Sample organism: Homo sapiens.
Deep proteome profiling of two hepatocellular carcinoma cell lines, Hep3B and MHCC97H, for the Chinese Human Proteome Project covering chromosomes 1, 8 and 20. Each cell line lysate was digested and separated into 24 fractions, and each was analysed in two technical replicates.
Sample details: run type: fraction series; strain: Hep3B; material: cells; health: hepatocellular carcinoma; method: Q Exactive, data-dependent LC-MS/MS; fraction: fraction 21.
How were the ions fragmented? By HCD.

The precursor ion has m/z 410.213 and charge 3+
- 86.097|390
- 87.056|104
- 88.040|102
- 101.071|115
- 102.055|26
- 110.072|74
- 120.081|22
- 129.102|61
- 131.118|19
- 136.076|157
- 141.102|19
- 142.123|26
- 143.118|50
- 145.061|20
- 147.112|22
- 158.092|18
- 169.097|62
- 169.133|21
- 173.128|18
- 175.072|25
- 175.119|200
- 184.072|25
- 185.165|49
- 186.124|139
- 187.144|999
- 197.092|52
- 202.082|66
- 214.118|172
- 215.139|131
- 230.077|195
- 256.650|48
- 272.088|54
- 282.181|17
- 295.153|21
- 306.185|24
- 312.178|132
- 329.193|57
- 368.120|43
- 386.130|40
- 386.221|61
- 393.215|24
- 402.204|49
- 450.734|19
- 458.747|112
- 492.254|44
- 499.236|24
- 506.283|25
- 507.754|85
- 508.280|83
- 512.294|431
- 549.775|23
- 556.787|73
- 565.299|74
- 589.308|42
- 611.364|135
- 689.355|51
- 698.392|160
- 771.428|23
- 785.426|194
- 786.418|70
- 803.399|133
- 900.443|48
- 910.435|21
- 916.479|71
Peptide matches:
1. TLNDSSVTVHR (prob. 99%)
Modifications: none
Elemental formula: C50H85N17O19
Calculated monoisotopic mass: 1227.6208 Da
Explained intensity: 62%
Backbone bonds with an ion: 8 of 10
Protein: Translation factor GUF1, mitochondrial (GUF1, Q8N442)
Taxon: Homo sapiens
Observed mass: 1227.617 Da
Order taken from the database: T1-L2, T8-V9
Peaks accounted for: immonium L/I (86.097), immonium N (87.056), immonium D (88.040), immonium H (110.072), y1-NH3 (158.092), SS internal (175.072), y1 (175.119), a2 (187.144), ND-CO internal (202.082), b2 (215.139), ND internal (230.077), y4++ (256.650), y2-NH3 (295.153), y5++ (306.185), y2 (312.178), y7++ (393.215), y8++ (450.734), y9-NH3++ (499.236), y9++ (507.754), y4 (512.294), y5 (611.364), y6 (698.392), y7 (785.426), y8 (900.443)